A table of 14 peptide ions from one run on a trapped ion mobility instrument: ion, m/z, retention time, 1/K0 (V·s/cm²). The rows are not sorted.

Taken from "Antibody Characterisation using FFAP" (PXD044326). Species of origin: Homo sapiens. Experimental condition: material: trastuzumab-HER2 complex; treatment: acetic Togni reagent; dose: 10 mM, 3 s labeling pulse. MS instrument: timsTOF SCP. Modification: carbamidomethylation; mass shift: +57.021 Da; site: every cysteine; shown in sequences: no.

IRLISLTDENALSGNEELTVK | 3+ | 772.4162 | 37.5 min | 0.962
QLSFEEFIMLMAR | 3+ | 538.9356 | 52.5 min | 0.851
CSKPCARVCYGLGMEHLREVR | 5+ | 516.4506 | 27.2 min | 0.842
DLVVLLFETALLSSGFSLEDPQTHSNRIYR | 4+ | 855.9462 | 53.7 min | 1.023
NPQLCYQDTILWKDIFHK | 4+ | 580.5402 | 42.3 min | 0.821
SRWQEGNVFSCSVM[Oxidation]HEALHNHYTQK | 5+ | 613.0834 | 29.7 min | 0.857
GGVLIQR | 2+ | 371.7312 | 15.1 min | 0.743
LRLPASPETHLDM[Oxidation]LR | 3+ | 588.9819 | 30.6 min | 0.864
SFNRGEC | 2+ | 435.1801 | 8.0 min | 0.776
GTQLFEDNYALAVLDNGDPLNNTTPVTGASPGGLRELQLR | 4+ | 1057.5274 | 46.8 min | 1.124
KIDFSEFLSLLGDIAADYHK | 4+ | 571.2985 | 52.7 min | 0.857
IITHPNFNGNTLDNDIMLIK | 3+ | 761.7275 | 39.1 min | 0.907
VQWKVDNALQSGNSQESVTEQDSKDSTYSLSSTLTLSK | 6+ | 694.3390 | 35.6 min | 0.974
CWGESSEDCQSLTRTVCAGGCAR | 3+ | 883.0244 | 28.3 min | 0.957